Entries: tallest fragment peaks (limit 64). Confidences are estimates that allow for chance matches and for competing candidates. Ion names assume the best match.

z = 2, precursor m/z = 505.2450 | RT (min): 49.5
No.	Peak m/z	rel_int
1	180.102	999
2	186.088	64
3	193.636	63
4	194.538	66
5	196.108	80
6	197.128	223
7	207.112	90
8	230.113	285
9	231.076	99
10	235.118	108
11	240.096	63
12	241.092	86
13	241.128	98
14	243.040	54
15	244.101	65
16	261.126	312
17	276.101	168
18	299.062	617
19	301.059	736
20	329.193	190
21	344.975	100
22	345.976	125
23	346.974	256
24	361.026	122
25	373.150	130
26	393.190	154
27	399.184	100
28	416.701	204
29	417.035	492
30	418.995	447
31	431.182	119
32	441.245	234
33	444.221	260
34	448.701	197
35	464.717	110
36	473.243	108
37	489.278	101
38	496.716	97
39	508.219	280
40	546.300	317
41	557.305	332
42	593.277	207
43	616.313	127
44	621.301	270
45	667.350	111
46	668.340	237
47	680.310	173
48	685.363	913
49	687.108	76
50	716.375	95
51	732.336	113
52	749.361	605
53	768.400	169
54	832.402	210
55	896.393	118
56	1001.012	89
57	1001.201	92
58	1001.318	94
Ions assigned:
- y3+, 393.190
- y4+, 508.219
- y5+, 621.301
- y6+, 749.361
- y7+, 896.393
- y7++, 448.701
- b2+, 261.126
- y3-CH4SO+, 329.193
- y4-CH4SO+, 444.221
- y5-CH4SO+, 557.305
- y6-CH4SO+, 685.363
- y6-NH3+, 732.336
- y7-CH4SO+, 832.402
- y7-CH4SO++, 416.701
- b2-CH4SO+, 197.128
- precursor-CH4SO++, 473.243
Candidate peptides:
* IM(ox)QLDAM(ox)R (secure, 99%)
Monoisotopic mass: 1008.4732 Da
Bonds covered: 5 of 7
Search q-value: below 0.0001
Protein match: Ribulose-phosphate 3-epimerase (rpe, Q8KBW2)
Position in protein: 159-166
Neutral mass: 1008.475 Da
Order not fixed by the main ion series: A6-R8

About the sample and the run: Sample: Chlorobaculum tepidum TLS. The sample: material: whole cell lysate; time: 40 hours post incubation. Enzyme used for proteolysis: trypsin. Fragmentation mode: HCD.